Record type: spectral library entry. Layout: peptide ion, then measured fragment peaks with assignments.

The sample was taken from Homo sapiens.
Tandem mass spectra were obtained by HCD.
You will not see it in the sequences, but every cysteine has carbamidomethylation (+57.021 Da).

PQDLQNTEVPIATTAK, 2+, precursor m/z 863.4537
129.102 <13> <y1-H2O>
147.113 <9> <y1>
148.061 <7>
175.119 <7>
186.124 <2>
197.129 <3>
214.155 <3>
218.150 <2> <y2>
226.118 <17> <b2>
229.117 <3>
240.098 <3>
242.150 <3>
246.091 <5>
246.182 <3>
258.109 <10>
261.145 <9>
282.182 <5> <internal PIA>
290.080 <6>
292.129 <3>
319.198 <6> <y3>
341.146 <31> <b3>
343.197 <5>
353.182 <3>
354.169 <6>
357.177 <5> <internal QDL>
359.176 <3>
360.223 <13>
371.192 <12>
383.228 <2> <internal PIAT>
409.211 <5>
420.245 <8> <y4>
426.237 <6> <a4>
454.229 <12> <b4>
456.317 <2>
486.214 <3>
491.277 <15> <y5>
492.271 <10>
494.251 <5>
503.244 <2>
532.183 <2>
555.233 <3>
565.260 <2> <b5-NH3>
582.289 <10> <b5>
599.262 <5>
600.255 <10>
604.355 <7>
605.355 <14>
606.349 <7>
617.278 <8>
618.269 <3>
624.318 <2>
642.384 <5>
662.371 <10>
679.305 <3> <b6-NH3>
696.335 <5> <b6>
697.347 <2>
698.333 <9>
699.321 <18>
701.420 <48> <y7>
716.343 <6>
800.498 <9> <y8>
814.416 <2>
814.915 <3> <y15++>
827.424 <6>
828.409 <9>
834.440 <2>
844.442 <31>
845.431 <100>
854.455 <3> <p-H2O++>
854.946 <6> <p-NH3++>
859.431 <2>
883.493 <3>
926.418 <7> <b8>
929.536 <11> <y9>
987.497 <19>
1001.526 <5>
1007.470 <3> <b9-H2O>
1008.469 <5> <b9-NH3>
1016.477 <2>
1022.423 <7>
1025.492 <12> <b9>
1030.579 <12> <y10>
1047.552 <2>
1100.576 <12>
1101.042 <3>
1101.542 <9>
1102.026 <6>
1135.515 <3>
1144.624 <16> <y11>
1153.564 <6>
1154.568 <7>
1247.625 <29>
1249.637 <6>
1255.668 <3> <y12-NH3>
1272.672 <10> <y12>
1324.732 <3>
1325.703 <3>
1341.749 <11>
1385.756 <3> <y13>
1500.800 <10> <y14>
Conf.: confident